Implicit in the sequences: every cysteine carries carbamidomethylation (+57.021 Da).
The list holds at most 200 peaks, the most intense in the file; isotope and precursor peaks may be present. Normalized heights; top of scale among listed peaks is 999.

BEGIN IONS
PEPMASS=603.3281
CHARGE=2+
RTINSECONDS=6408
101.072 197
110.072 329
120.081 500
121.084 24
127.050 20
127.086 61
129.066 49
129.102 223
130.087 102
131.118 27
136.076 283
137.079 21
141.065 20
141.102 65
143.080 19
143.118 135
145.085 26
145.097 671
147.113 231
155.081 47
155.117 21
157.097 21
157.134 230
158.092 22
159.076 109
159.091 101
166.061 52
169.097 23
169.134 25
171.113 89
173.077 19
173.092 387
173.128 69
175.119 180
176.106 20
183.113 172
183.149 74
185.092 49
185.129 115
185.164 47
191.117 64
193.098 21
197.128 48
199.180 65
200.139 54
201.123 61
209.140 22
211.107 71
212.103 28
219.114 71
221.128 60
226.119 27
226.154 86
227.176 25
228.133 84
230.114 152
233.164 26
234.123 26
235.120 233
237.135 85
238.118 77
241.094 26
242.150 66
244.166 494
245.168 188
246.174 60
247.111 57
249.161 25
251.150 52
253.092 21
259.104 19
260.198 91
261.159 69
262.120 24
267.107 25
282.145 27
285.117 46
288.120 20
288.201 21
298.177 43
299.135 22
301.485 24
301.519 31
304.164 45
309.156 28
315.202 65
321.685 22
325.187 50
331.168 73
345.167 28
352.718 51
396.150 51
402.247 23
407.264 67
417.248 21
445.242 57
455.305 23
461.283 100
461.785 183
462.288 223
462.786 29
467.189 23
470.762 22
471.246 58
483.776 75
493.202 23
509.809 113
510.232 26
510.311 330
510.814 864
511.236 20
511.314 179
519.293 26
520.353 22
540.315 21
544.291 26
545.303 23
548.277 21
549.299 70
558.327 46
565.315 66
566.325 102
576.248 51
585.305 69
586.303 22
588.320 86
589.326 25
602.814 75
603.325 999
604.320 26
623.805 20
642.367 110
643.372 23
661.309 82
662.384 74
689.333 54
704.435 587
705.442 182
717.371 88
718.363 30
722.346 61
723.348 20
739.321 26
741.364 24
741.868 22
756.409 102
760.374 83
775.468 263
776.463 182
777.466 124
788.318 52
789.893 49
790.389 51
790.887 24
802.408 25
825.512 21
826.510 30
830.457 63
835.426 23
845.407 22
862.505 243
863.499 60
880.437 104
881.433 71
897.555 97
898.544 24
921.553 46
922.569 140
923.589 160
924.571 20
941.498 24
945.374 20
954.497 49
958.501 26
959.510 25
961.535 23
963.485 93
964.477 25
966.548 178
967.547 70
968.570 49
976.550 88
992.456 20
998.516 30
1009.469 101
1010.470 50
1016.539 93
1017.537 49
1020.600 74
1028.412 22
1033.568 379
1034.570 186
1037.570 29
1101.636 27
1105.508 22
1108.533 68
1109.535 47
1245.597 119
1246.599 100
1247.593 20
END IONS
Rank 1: TAGNSAPSLFLK
Est. probability: 99%
Modifications: none
Formula: C54H88N14O17
Monoisotopic mass: 1204.6452 Da
Matched intensity: 27%
Bonds covered: 9 of 11
Precursor neutral mass: 1204.642 Da
Termini: one end was not made by the enzyme
Ion assignments: 120.081 (imm. F); 121.084 (imm. F M+1); 129.102 (y1-H2O); 130.087 (y1-NH3); 145.097 (a2); 147.113 (y1); 155.081 (b2-H2O); 173.092 (b2); 212.103 (b3-H2O); 230.114 (b3); 241.094 (int(GNS-H2O)); 259.104 (int(GNS)); 260.198 (y2); 298.177 (int(PSL)); 352.718 (y6++); 407.264 (y3); 445.242 (int(PSLF)); 520.353 (y4); 544.291 (y11-NH3++); 558.327 (int(PSLFL)); 704.435 (y6); 705.442 (y6 M+1); 775.468 (y7); 862.505 (y8); 976.550 (y9); 1016.539 (y10-NH3); 1017.537 (y10-NH3 M+1); 1033.568 (y10); 1034.570 (y10 M+1)

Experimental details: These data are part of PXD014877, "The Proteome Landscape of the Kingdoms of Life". Experimental condition: organism: Gallus gallus; fraction: high-pH fraction 7. The peptides result from digestion with trypsin. MS instrument: Q Exactive | fragmentation: HCD.